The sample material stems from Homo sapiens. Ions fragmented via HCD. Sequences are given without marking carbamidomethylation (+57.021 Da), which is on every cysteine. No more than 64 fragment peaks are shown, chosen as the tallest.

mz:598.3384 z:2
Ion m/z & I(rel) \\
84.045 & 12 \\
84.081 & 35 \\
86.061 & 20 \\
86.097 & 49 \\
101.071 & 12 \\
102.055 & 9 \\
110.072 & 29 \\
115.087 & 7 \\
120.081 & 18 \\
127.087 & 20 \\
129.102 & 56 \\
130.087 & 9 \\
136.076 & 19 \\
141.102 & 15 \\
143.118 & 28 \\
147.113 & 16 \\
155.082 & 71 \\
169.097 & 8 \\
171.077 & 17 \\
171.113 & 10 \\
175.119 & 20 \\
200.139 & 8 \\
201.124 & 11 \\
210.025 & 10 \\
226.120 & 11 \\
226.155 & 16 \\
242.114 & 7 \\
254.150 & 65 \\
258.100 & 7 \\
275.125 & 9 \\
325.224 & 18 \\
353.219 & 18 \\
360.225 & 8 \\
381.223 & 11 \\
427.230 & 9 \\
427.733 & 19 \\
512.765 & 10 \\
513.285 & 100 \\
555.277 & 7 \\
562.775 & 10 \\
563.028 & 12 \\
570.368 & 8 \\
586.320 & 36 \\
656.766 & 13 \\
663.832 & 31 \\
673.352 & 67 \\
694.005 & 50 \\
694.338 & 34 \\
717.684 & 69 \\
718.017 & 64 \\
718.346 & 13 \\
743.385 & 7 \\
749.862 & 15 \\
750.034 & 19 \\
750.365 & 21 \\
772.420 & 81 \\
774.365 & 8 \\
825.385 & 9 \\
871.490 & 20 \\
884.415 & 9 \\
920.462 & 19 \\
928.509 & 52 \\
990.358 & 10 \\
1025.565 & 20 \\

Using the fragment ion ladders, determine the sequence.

The precursor is at m/z 598.3384, its charge is 2+, and its neutral mass is 1194.662 Da.

y ladder as read from the C-terminus, with water plus a proton (19.018) as the base:
y1 147.113: +128.095 = K
y(n) 360.225: +213.112 = a gap that could be G + R, or N + V
y(n) 586.320: +226.095 = a gap that could be E + P
y(n) 673.352: +87.032 = S
y(n) 772.420: +99.068 = V
y(n) 871.490: +99.070 = V
y(n) 928.509: +57.019 = G
y(n) 1025.565: +97.056 = P
Between the last y ion and the whole peptide (MH+): 170.10 = a gap that could be A + V, or G + L/I

Together the steps give (170.10 Da)PGVVS(226.095 Da)(213.112 Da)K, with each open stretch written as its mass.

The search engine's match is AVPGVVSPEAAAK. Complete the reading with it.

AV accounts for the 170.10 gap (calc. 170.106).
PE accounts for the 226.095 gap (calc. 226.095).
AAA accounts for the 213.112 gap (calc. 213.111).
Total: 1194.661 Da calculated, 1194.662 Da from the precursor.

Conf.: 99%
Fragment annotation: immonium E-H2O (84.045), immonium K-NH3 (84.081), immonium E (102.055), y1-H2O (129.102), y1-NH3 (130.087), a2 (143.118), y1 (147.113), b2 (171.113), y2-H2O (200.139), y2-NH3 (201.124), int. VPG (254.150), int. VPGV (353.219), y4 (360.225), y9-NH3^2+ (427.733), y11^2+ (513.285), y6 (586.320), y7 (673.352), y8 (772.420), y9 (871.490), y10 (928.509), y11 (1025.565)